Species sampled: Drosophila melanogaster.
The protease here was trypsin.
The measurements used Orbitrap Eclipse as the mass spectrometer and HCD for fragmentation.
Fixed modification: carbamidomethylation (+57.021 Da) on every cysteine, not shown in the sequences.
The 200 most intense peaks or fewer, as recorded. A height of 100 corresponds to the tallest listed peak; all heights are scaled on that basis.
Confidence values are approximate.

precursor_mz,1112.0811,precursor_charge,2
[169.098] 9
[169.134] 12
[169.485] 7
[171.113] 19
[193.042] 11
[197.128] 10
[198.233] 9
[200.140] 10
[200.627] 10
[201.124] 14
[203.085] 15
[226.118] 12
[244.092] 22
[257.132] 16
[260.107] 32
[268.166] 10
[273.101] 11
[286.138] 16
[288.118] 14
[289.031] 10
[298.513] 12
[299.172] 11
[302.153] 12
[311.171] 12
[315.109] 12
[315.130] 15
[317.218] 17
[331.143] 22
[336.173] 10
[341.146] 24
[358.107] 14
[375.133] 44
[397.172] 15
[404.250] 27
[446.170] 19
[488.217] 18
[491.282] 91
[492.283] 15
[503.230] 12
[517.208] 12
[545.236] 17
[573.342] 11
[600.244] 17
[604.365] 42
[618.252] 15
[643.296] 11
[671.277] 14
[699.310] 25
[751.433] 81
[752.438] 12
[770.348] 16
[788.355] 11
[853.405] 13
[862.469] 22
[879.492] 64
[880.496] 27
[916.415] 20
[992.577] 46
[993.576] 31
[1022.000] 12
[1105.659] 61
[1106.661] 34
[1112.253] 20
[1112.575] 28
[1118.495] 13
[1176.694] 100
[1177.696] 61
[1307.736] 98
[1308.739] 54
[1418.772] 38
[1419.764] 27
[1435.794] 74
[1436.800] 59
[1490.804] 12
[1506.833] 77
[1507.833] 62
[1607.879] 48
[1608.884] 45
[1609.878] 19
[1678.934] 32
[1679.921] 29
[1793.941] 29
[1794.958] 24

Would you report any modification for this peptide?
Negative.

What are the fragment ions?
317.22 → y3
404.25 → y4
491.28 → y5
604.37 → y6
751.43 → y7
879.49 → y8
992.58 → y9
1105.66 → y10
1176.69 → y11
1307.74 → y12
1435.79 → y13
1506.83 → y14
1607.88 → y15
1793.94 → y17
171.11 → b2
302.15 → b3
545.24 → b5
788.36 → b8
916.42 → b9
1118.50 → b11
862.47 → y8-NH3
1418.77 → y13-NH3
699.31 → b7-H2O
770.35 → b8-H2O
201.12 → internal-IS
203.09 → internal-AM
244.09 → internal-QD
260.11 → internal-MQ
288.12 → internal-DAT
315.13 → internal-QDA
331.14 → internal-AMQ
375.13 → internal-MQD
446.17 → internal-AMQD
492.28 → y5 13C
752.44 → y7 13C
880.50 → y8 13C
993.58 → y9 13C
1106.66 → y10 13C
1177.70 → y11 13C
1308.74 → y12 13C
1419.76 → y13-NH3 13C
1436.80 → y13 13C
1507.83 → y14 13C
1608.88 → y15 13C
1609.88 → y15 13C2
1794.96 → y17 13C

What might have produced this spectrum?
* VAMQDATAQMALLQFISSGLK (confidence 0.99)

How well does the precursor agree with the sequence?
Error in ppm: +1.7 (calculated m/z 1112.0792).

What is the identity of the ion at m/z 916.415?
m/z 916.415 corresponds to b9, i.e. the first 9 residues (VAMQDATAQ), charge 1+.

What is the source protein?
Aconitate hydratase, mitochondrial (mAcon1, Q9VIE8), residues 103 to 123.

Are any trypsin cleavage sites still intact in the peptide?
None.